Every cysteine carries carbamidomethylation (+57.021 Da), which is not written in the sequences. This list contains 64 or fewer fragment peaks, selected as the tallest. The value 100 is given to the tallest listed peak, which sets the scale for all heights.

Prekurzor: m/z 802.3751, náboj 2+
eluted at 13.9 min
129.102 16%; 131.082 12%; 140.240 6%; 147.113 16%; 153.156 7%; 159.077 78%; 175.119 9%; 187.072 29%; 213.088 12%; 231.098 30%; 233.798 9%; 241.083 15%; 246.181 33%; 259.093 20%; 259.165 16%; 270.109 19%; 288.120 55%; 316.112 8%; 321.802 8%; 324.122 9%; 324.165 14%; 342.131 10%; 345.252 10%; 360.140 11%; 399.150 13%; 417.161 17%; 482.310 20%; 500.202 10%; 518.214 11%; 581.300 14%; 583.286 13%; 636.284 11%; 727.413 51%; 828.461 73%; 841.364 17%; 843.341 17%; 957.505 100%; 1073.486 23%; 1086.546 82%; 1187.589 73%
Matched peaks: 147.11 = y1 +K, 246.18 = y2 +V, 345.25 = y3 +V, 482.31 = y4 +H, 727.41 = y7 +SAS, 828.46 = y8 +T, 957.51 = y9 +E, 1086.55 = y10 +E, 1187.59 = y11 +T, 159.08 = b2 +TG, 288.12 = b3 +E, 417.16 = b4 +E, 518.21 = b5 +T, 129.10 = y1-H2O, 270.11 = b3-H2O, 399.15 = b4-H2O, 500.20 = b5-H2O, 131.08 = a2, 187.07 = internal GE, 213.09 = internal ET-H2O, 231.10 = internal ET, 241.08 = internal EE-H2O, 259.09 = internal EE, 316.11 = internal GEE, 324.17 = internal SHV, 342.13 = internal EET-H2O, 360.14 = internal EET
Shortlist: {"TGEETEETSASHVVK": "99%"}
Mods: none; Formula: C65H106N18O29; Mass error: -1.0 ppm; Intensity explained: 84%; Bonds covered: 11 of 14; Protein match: Uncharacterized protein (LOC101117269, A0AC11EQN5); Order not shown by the fragments: T1-G2, S9-S11

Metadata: Sample species: Ovis aries. Sample details: material: primary lymphatic muscle cells (cultured); medium: DMEM high glucose with 10% fetal bovine serum; pooling: cells pooled from three sheep by leg of origin. Digestion of the proteins employed trypsin. Acquisition was done on Q Exactive.